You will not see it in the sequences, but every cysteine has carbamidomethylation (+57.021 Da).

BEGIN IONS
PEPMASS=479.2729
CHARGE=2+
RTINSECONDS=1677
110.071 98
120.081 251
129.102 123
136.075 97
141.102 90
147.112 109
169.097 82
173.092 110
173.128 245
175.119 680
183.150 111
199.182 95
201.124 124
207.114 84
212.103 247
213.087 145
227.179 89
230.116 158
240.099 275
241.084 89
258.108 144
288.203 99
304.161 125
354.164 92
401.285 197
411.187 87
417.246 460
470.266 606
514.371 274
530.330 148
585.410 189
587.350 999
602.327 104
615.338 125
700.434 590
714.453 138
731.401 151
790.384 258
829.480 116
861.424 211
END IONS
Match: QEIGILER - secure
Modified residues: none; Calculated monoisotopic mass: 956.5291 Da; Mass error: +2.2 ppm; Explained intensity: 54%
Ion assignments:
175.12 y1+ +R
304.16 y2+ +E
417.25 y3+ +L
530.33 y4+ +I
587.35 y5+ +G
700.43 y6+ +I
829.48 y7+ +E
258.11 b2+ +QE
240.10 b2-H2O+
241.08 b2-NH3+
354.16 b3-NH3+
411.19 b4-NH3+
230.12 a2+
470.27 prec-H2O++

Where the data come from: Species sampled: Bos taurus. Recorded for this sample: strain: Holstein; material: rumen epithelium. The protease used was trypsin. Note that the data were acquired on Q Exactive HF with HCD fragmentation.